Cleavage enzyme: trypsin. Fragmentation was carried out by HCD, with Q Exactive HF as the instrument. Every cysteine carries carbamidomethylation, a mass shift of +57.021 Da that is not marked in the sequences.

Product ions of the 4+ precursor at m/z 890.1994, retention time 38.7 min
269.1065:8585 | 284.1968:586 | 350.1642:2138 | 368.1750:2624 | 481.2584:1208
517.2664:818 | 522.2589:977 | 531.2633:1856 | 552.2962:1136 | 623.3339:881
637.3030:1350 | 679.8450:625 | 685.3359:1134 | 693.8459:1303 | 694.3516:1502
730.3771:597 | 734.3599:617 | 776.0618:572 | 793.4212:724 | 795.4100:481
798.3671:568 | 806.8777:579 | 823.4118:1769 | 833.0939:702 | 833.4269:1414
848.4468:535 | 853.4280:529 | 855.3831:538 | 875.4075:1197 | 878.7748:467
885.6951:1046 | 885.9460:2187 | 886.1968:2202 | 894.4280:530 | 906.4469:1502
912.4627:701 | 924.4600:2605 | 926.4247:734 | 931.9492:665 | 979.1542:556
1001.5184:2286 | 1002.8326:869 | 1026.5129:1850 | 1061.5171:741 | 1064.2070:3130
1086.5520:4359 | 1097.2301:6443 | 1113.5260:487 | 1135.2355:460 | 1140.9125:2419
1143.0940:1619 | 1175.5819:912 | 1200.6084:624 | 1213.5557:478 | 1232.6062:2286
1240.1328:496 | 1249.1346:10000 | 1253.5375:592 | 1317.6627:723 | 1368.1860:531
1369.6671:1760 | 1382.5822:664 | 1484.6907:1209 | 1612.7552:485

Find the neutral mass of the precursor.
3556.768 Da, i.e. (m/z − 1.00728) × 4.

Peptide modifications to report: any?
None to report.

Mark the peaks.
[(269.1065, "b2"), (284.1968, "internal VLA"), (350.1642, "b3-H2O"), (368.1750, "b3"), (481.2584, "b4"), (522.2589, "b10-H2O^2"), (531.2633, "b10^2"), (552.2962, "b5"), (623.3339, "b6"), (637.3030, "b12^2"), (685.3359, "y13^2"), (693.8459, "b13^2"), (694.3516, "b13^2 isotope"), (730.3771, "b20^3"), (734.3599, "y6"), (776.0618, "b21^3"), (798.3671, "y15-NH3^2"), (806.8777, "y15^2"), (823.4118, "b8"), (833.0939, "y23^3"), (833.4269, "y7"), (848.4468, "b16^2"), (875.4075, "y16^2"), (878.7748, "y24^3"), (885.6951, "precursor-H2O^4"), (885.9460, "precursor-NH3^4"), (886.1968, "precursor-NH3^4 isotope"), (906.4469, "b9-H2O"), (912.4627, "y25^3"), (924.4600, "b9"), (931.9492, "y17^2"), (979.1542, "y27^3"), (1001.5184, "y9"), (1002.8326, "y28^3"), (1026.5129, "y29^3"), (1061.5171, "b10"), (1064.2070, "y30^3"), (1086.5520, "y20^2"), (1097.2301, "y31^3"), (1140.9125, "y32^3"), (1143.0940, "y21^2"), (1175.5819, "y11"), (1200.6084, "y22^2"), (1232.6062, "y12"), (1240.1328, "y23-H2O^2"), (1249.1346, "y23^2"), (1317.6627, "y24^2"), (1368.1860, "y25^2"), (1369.6671, "y13"), (1484.6907, "y14"), (1612.7552, "y15")]

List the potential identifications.
HMVLAAAETHPDIPIVLHQDHGSSPAVCQASIR
Probability correct: 99%

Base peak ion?
The ion observed at m/z 1249.1346 is y23^2. It represents the last 23 residues (PDIPIVLHQDHGSSPAVCQASIR), charge 2+.

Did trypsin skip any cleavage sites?
None.

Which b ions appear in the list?
b2, b3, b4, b5, b6, b8, b9, b10, b12, b13, b16, b20 and b21.